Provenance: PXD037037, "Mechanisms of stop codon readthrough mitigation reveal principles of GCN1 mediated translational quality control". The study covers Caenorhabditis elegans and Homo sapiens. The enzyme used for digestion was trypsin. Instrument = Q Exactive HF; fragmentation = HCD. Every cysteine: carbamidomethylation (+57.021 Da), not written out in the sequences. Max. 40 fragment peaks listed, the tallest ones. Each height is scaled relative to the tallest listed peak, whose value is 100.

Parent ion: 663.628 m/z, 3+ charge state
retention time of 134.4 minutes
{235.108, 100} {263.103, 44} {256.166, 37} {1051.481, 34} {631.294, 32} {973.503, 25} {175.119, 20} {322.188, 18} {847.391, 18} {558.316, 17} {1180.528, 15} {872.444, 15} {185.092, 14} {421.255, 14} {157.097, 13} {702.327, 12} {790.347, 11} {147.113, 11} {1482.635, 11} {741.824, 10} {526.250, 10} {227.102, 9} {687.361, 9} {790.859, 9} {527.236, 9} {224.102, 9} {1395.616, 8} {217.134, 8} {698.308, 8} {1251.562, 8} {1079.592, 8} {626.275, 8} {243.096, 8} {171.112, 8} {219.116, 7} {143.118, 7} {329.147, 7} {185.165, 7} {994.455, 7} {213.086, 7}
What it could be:
* DFFPSGSAEGFCEHVFR [0.99]
Modified residues: only the fixed ones
Molecular formula: C90H121N23O27S
Explained intensity: 65%
Bonds covered: 14 of 16
Taxon: Caenorhabditis elegans
Precursor neutral mass: 1987.862 Da
Order not fixed by the main ion series: D1-F2, G6-S7
Assignments:
{235.108, 100}(a2) {263.103, 44}(b2) {256.166, 37}(n/a) {1051.481, 34}(y8) {631.294, 32}(n/a) {973.503, 25}(n/a) {175.119, 20}(y1) {322.188, 18}(y2) {847.391, 18}(y6) {558.316, 17}(y4) {1180.528, 15}(y9) {872.444, 15}(n/a) {185.092, 14}(int(PS)) {421.255, 14}(y3) {157.097, 13}(int(PS-CO)) {702.327, 12}(n/a) {790.347, 11}(y14++) {147.113, 11}(n/a) {1482.635, 11}(y13) {741.824, 10}(y13++) {526.250, 10}(y8++) {227.102, 9}(n/a) {687.361, 9}(y5) {790.859, 9}(n/a) {527.236, 9}(y14+++) {224.102, 9}(n/a) {1395.616, 8}(y12) {217.134, 8}(n/a) {698.308, 8}(y12++) {1251.562, 8}(y10) {1079.592, 8}(n/a) {626.275, 8}(y10++) {243.096, 8}(n/a) {171.112, 8}(n/a) {219.116, 7}(n/a) {143.118, 7}(n/a) {329.147, 7}(int(PSGS)) {185.165, 7}(n/a) {994.455, 7}(y7) {213.086, 7}(n/a)